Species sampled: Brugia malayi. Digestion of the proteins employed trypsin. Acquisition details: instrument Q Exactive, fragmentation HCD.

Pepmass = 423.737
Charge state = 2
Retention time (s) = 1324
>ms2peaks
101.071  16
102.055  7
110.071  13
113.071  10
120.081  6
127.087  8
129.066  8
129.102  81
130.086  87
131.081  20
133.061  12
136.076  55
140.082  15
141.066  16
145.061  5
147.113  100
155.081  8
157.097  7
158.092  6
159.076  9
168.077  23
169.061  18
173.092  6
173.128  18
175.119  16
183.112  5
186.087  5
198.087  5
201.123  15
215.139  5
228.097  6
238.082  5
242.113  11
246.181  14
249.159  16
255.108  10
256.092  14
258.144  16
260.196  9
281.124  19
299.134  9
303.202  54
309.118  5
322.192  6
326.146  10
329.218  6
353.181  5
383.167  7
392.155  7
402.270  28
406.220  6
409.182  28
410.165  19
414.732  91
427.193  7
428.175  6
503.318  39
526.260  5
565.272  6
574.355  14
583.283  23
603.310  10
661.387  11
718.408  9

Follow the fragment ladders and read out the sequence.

Charge 2+ and m/z 423.737 put the neutral mass of the precursor at 845.459 Da.

y series (read from the C-terminus; start 19.018, water plus a proton):
y1 147.113: +128.095 = K
y2 246.181: +99.068 = V
y3 303.202: +57.021 = G
y4 402.270: +99.068 = V
y5 503.318: +101.048 = T
y6 574.355: +71.037 = A
y7 661.387: +87.032 = S
y8 718.408: +57.021 = G
Subtracting the last y ion from MH+: 128.06 = Q

Match: QGSATVGVK, calculated mass 845.461 Da.

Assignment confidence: almost certain, 99%
Peak identities:
* 101.071 = a1
* 129.102 = y1-H2O
* 130.086 = y1-NH3
* 131.081 = internal SA-CO
* 141.066 = internal SA-H2O
* 145.061 = internal GS
* 147.113 = y1
* 155.081 = internal AT-H2O
* 157.097 = internal VG
* 158.092 = a2
* 159.076 = internal SA
* 168.077 = b2-H2O
* 169.061 = b2-NH3
* 173.092 = internal AT
* 173.128 = internal TV-CO
* 183.112 = internal TV-H2O
* 186.087 = b2
* 201.123 = internal TV
* 246.181 = y2
* 255.108 = b3-H2O
* 256.092 = b3-NH3
* 258.144 = internal TVG
* 303.202 = y3
* 322.192 = y7-H2O^2
* 326.146 = b4-H2O
* 402.270 = y4
* 414.732 = prec-H2O^2
* 427.193 = b5-H2O
* 428.175 = b5-NH3
* 503.318 = y5
* 526.260 = b6-H2O
* 574.355 = y6
* 583.283 = b7-H2O
* 661.387 = y7
* 718.408 = y8